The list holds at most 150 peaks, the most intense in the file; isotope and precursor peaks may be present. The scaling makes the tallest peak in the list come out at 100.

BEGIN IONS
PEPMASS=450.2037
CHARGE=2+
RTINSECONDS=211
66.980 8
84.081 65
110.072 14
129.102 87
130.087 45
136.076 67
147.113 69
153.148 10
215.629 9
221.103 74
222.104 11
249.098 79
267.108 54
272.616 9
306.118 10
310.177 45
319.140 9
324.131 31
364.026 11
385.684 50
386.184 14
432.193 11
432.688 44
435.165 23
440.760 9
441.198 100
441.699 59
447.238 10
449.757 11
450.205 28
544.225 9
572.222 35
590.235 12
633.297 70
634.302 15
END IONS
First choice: EHGEHYK [high, 99%]
Mods: none
Molecular formula: C39H54N12O13
Monoisotopic mass: 898.3933 Da
Mass error: -0.5 ppm
Matched intensity: 81%
Cleavages seen: 6 of 6
From protein: Uncharacterized protein (A0A7M7G0T6)
Residues: 253-259
Taxon: Nasonia vitripennis
Peak annotations:
* 147.113 = y1
* 310.177 = y2
* 447.238 = y3
* 633.297 = y5
* 385.684 = y6++
* 267.108 = b2
* 324.131 = b3
* 590.235 = b5
* 129.102 = y1-H2O
* 130.087 = y1-NH3
* 249.098 = b2-H2O
* 306.118 = b3-H2O
* 435.165 = b4-H2O
* 572.222 = b5-H2O
* 441.198 = prec-H2O++
* 450.205 = prec++
* 84.081 = immonium K-NH3
* 110.072 = immonium H
* 136.076 = immonium Y
* 386.184 = y6++ iso1
* 441.699 = prec-H2O++ iso1
* 634.302 = y5 iso1

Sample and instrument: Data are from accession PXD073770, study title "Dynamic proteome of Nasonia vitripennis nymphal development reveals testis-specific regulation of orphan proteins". Derived from Nasonia vitripennis. Digestion: trypsin. MS used: Q Exactive HF.